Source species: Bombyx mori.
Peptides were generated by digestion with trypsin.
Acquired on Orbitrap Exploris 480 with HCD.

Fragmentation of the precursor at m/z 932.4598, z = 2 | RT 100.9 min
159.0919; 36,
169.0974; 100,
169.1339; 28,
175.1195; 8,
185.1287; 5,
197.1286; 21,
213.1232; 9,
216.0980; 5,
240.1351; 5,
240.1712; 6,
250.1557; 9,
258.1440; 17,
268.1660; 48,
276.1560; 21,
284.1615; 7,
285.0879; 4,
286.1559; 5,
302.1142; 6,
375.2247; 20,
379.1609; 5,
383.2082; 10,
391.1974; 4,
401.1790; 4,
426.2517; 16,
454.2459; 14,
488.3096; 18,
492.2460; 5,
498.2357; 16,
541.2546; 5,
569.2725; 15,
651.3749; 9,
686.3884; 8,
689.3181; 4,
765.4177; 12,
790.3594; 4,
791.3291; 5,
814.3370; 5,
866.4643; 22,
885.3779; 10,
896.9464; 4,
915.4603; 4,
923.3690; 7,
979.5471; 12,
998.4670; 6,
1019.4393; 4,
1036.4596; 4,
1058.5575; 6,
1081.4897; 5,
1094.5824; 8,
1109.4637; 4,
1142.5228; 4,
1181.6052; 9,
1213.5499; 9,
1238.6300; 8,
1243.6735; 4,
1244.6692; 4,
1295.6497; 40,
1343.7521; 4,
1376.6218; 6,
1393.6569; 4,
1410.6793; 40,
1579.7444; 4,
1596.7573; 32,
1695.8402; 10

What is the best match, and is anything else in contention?
1. APVWDGGSDITNYLVEK: 99%

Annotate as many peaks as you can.
b2+: 169.10
b3+: 268.17
y12+: 1295.65
y13+: 1410.68
immonium W: 159.09
y14+: 1596.76
int(PV-CO): 169.13
y7+: 866.46
int(PV): 197.13
y2+: 276.16
y3+: 375.22
y4+: 488.31
y2-H2O+: 258.14
a4+: 426.25
int(PVWD): 498.24
b5+: 569.27
b4+: 454.25
y6+: 765.42
y8+: 979.55
y15+: 1695.84
b9+: 885.38
int(PVW): 383.21
y5+: 651.37
y10+: 1181.61
b3-H2O+: 250.16
b12+: 1213.55
y11+: 1238.63
y9+: 1094.58
b13+: 1376.62
b10+: 998.47
int(WD): 302.11
a3+: 240.17
int(TNY): 379.16
int(TN): 216.10
int(ITNY): 492.25
int(VW): 286.16
b11-H2O+: 1081.49
y14-NH3+: 1579.74
y13-NH3+: 1393.66
y16++: 896.95
int(NYL): 391.20

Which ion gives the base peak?
The ion b2+ accounts for m/z 169.0974: the first 2 residues (AP), charge 1+.

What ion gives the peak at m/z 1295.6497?
It is y12+ at m/z 1295.6497: the last 12 residues (GGSDITNYLVEK), charge 1+.

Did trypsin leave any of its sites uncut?
It has none.

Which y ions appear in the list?
y2, y3, y4, y5, y6, y7, y8, y9, y10, y11, y12, y13, y14, y15 and y16.